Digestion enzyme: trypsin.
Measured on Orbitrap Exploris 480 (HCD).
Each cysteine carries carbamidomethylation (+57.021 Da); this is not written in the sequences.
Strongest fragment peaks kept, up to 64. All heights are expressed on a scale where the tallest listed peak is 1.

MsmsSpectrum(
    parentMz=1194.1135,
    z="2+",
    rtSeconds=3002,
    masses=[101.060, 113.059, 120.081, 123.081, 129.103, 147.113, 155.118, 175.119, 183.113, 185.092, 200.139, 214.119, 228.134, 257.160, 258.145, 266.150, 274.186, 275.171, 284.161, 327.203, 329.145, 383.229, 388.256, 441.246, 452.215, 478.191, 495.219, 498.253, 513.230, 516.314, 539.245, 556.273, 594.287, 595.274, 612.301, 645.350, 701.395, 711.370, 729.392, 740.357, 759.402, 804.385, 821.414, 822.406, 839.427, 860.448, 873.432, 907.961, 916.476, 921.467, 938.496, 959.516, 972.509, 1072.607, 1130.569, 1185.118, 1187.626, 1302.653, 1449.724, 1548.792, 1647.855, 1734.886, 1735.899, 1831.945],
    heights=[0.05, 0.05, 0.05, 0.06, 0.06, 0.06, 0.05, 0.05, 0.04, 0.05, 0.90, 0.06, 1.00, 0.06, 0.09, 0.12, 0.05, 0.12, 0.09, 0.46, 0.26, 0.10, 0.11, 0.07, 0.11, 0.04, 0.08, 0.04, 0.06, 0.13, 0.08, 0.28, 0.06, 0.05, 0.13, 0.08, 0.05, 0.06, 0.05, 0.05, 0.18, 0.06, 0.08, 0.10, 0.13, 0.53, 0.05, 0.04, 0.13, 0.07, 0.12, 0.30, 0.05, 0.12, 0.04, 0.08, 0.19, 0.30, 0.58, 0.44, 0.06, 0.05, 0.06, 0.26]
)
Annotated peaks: b2 228.13, a2 200.14, y12 1449.72, y7 860.45, b3 327.20, y13 1548.79, y8 959.52, y11 1302.65, b5 556.27, internal VND 329.15, y16 1831.95, y10 1187.63, y6 759.40, y16^2+ 916.48, y4 516.31, b8 839.43, y2 275.17, y9 1072.61, b9 938.50, internal PSV-H2O 266.15, y3 388.26, internal PSVV 383.23, b8-NH3 822.41, y2-NH3 258.15, internal PSV 284.16, y5 645.35, b5-NH3 539.25, b8-H2O 821.41, b9-NH3 921.47, b4 441.25, y14 1647.86, y2-H2O 257.16, y1 147.11, y15 isotope 1735.90, internal VN 214.12, y1-H2O 129.10, internal PS 185.09, b7 740.36, y15 1734.89, imm F 120.08, y16-NH3^2+ 907.96
Matches:
1) NIVNDPSVVFDDIVTNEQIQK (confidence 0.99)
Calculated mass: 2386.2016 Da; Mass error: +4.5 ppm; Matched intensity: 85%; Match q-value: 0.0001; Neutral mass: 2386.212 Da; Order not fixed by the main ion series: N1-I2